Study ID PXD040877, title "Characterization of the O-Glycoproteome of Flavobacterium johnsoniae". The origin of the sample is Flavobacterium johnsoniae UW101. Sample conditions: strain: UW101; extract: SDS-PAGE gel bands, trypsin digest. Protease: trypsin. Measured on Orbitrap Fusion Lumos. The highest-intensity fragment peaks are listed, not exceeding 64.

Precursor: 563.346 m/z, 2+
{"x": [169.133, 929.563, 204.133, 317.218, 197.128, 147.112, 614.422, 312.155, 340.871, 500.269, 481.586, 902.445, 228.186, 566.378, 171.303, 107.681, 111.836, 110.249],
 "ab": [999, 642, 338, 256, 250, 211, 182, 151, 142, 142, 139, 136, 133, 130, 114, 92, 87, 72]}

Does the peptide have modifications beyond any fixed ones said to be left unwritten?
Negative.

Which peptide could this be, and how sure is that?
PVDSLLAIIGK (99%)

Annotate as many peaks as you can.
- y1, 147.11
- a2, 169.13
- b2, 197.13
- y2, 204.13
- b3, 312.16
- y3, 317.22
- y6, 614.42
- y9, 929.56

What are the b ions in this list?
b2 and b3.

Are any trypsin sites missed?
It has none.